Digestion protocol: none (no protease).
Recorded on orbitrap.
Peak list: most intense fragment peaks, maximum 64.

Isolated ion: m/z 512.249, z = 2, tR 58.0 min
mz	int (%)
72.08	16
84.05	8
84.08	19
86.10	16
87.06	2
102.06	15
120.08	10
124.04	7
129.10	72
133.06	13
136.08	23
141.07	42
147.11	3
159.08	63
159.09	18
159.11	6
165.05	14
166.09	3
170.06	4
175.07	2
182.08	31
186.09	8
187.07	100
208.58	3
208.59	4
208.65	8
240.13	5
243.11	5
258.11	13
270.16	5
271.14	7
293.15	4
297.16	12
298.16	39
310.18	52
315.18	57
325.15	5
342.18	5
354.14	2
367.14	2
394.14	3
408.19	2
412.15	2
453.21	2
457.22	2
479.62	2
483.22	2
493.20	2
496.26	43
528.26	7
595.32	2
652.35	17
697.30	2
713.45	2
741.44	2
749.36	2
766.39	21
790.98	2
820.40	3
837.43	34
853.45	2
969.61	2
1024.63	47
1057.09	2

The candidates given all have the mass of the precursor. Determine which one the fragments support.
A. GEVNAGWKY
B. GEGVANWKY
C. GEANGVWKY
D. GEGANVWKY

Selected: C, GEANGVWKY.

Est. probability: 99%
Identified fragments: 72.08 imm V; 84.05 imm E-H2O; 84.08 imm K-NH3; 87.06 imm N; 102.06 imm E; 136.08 imm Y; 159.08 a2; 159.09 imm W; 182.08 y1; 186.09 AN internal; 187.07 b2; 243.11 ANG internal; 258.11 b3; 271.14 NGV internal; 293.15 y2-NH3; 310.18 y2; 315.18 WK internal; 342.18 ANGV internal; 354.14 b4-H2O; 412.15 b5-NH3; 457.22 NGVW internal; 496.26 y3; 595.32 y4; 652.35 y5; 697.30 b7-NH3; 749.36 y6-NH3; 766.39 y6; 820.40 y7-NH3; 837.43 y7